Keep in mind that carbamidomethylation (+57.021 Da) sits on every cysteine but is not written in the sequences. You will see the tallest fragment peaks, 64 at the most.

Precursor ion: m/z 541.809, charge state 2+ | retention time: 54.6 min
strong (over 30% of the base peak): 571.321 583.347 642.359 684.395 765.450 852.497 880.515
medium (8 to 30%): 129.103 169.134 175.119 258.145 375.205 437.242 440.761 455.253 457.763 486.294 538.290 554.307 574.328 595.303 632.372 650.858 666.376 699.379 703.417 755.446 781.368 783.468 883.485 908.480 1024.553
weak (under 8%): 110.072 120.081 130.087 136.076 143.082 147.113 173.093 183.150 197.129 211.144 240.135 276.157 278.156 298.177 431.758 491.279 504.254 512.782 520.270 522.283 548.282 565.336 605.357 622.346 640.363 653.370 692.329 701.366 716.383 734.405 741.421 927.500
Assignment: TTPVTPPLEK [0.99]
PTMs: none
Monoisotopic mass: 1081.6019 Da
Cleavages seen: 8 of 9
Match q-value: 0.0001
Precursor neutral mass: 1081.603 Da
Peaks accounted for: 129.103 = y1-H2O, 130.087 = y1-NH3, 147.113 = y1, 169.134 = int(PV-CO), 183.150 = int(PL-CO), 197.129 = int(PV), 211.144 = int(PL), 258.145 = y2-H2O, 276.157 = y2, 298.177 = int(TPV), 431.758 = y8-H2O++, 437.242 = int(PPLE), 440.761 = y8++, 486.294 = y4, 491.279 = y9++, 565.336 = y5-H2O, 583.347 = y5, 666.376 = y6-H2O, 684.395 = y6, 765.450 = y7-H2O, 783.468 = y7, 880.515 = y8

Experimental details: The study covers Homo sapiens and Toxoplasma gondii RH. Recorded for this sample: strain: RH AP2XII-1 mAID / AP2XI-2 mAID; material: infected human foreskin fibroblast cells; genotype: AP2XII-1 and AP2XI-2 conditional double knockdown (auxin-inducible degron); treatment: indole-3-acetic acid (AP2 depletion); time: 48 h; medium: DMEM with 10% fetal bovine serum. Proteolysis: trypsin. The mass spectrometer used for acquisition was Q Exactive HF.